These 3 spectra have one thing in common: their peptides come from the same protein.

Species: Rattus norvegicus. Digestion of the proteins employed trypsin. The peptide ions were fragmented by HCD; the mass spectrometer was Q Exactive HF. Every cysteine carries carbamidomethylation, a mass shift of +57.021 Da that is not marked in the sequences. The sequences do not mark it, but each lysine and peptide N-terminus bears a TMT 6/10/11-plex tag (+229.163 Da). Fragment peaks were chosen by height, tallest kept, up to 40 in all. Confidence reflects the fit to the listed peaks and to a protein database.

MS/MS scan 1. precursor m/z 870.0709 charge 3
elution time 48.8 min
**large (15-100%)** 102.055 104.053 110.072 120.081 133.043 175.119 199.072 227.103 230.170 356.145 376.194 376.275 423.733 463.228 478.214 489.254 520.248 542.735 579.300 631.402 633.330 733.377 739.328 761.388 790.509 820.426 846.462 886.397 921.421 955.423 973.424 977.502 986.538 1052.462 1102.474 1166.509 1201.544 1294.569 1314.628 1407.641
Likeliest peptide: EGYCFSEVLQNMCQIGSSNR
Match confidence: high, 90%
Fragment matches: 175.119: y1, 376.194: y3, 463.228: y4, 520.248: y5, 633.330: y6, 761.388: y7, 921.421: y8, 1052.462: y9, 1166.509: y10, 1294.569: y11, 1407.641: y12, 579.300: b3, 739.328: b4, 886.397: b5, 973.424: b6, 1102.474: b7, 1201.544: b8, 1314.628: b9, 955.423: b6-H2O, 102.055: imm E, 104.053: imm M, 120.081: imm F, 133.043: imm C(cam), 230.170: cleaved tag

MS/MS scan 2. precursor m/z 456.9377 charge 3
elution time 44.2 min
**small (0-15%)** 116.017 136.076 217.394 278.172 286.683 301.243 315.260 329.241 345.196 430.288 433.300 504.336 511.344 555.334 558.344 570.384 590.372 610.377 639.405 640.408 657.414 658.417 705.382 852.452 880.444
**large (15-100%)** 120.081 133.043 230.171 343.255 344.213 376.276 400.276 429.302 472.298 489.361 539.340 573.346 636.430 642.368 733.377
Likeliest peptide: LETCFLK
Match confidence: very high, 99%
Fragment matches: 376.276: y1, 489.361: y2, 636.430: y3, 343.255: b1, 472.298: b2, 573.346: b3, 733.377: b4, 880.444: b5, 555.334: b3-H2O, 315.260: a1, 705.382: a4, 852.452: a5, 120.081: imm F, 133.043: imm C(cam), 230.171: cleaved tag

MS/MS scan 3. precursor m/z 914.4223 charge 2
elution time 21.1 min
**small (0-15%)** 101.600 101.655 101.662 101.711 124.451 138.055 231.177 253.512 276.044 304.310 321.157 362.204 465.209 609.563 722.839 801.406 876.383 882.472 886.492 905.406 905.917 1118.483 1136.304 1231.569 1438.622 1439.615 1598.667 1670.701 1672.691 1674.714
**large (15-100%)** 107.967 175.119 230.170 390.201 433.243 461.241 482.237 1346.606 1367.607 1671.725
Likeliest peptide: CAPGTCQNLDGSYR
Match confidence: very high, 99%
Fragment matches: 175.119: y1, 482.237: y4, 1367.607: y12, 1438.622: y13, 390.201: b1, 461.241: b2, 876.383: b6, 1118.483: b8, 1231.569: b9, 1346.606: b10, 321.157: y2-NH3, 465.209: y4-NH3, 362.204: a1, 433.243: a2, 905.406: precursor-H2O++, 905.917: precursor-NH3++, 230.170: cleaved tag, 231.177: cleaved tag 13C, 1439.615: y13 13C

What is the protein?
Fibrillin-1 (Fbn1, A6HPX0).